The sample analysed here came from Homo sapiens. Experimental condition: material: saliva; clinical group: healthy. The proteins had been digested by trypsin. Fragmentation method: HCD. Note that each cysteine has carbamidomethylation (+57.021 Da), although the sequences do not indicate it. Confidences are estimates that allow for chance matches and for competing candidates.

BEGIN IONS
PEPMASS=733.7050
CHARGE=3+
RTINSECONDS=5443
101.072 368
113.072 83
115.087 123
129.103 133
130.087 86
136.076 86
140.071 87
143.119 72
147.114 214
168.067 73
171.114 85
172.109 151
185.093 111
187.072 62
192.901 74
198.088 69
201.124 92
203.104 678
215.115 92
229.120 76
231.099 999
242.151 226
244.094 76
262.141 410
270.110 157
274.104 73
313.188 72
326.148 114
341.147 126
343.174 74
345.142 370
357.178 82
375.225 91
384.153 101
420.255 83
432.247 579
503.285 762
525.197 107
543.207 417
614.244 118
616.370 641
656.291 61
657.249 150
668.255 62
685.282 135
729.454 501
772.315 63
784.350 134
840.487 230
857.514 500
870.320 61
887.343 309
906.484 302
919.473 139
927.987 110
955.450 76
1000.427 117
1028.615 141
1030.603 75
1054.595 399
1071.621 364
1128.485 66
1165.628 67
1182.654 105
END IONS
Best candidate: TENPGDASDLQGR[+0.9840]QLLAGLDK - 99%
Precursor mass error: +5.3 ppm
Bonds covered: 16 of 20
Protein match: Periplakin (PPL, O60437)
Position in protein: 493-513
Protein's organism: Homo sapiens
Stretches of unproven order: T1-E2, P4-D6, G12-R13
Identified fragments:
| m/z | ion |
|---|---|
| 101.072 | imm(Q) |
| 129.103 | y1-18 |
| 130.087 | y1-17 |
| 143.119 | int. GL-28 |
| 147.114 | y1 |
| 171.114 | int. GL |
| 187.072 | int. DA |
| 201.124 | int. DL-28 |
| 203.104 | a2 |
| 215.115 | int. GR[+0.9840] |
| 229.120 | int. DL |
| 231.099 | b2 |
| 242.151 | int. LQ |
| 244.094 | int. EN |
| 262.141 | y2 |
| 270.110 | int. PGD |
| 274.104 | int. DAS |
| 341.147 | int. ENP |
| 343.174 | int. QGR[+0.9840] |
| 345.142 | b3 |
| 357.178 | int. DLQ |
| 375.225 | y3 |
| 384.153 | int. NPGD |
| 420.255 | y8-18^2 |
| 432.247 | y4 |
| 503.285 | y5 |
| 543.207 | int. PGDASD |
| 614.244 | b6 |
| 616.370 | y6 |
| 668.255 | b7-17 |
| 685.282 | b7 |
| 729.454 | y7 |
| 772.315 | b8 |
| 840.487 | y8-17 |
| 857.514 | y8 |
| 870.320 | b9-17 |
| 887.343 | b9 |
| 919.473 | y18-17^2 |
| 927.987 | y18^2 |
| 1000.427 | b10 |
| 1054.595 | y10-17 |
| 1071.621 | y10 |
| 1128.485 | b11 |
| 1182.654 | y11-17 |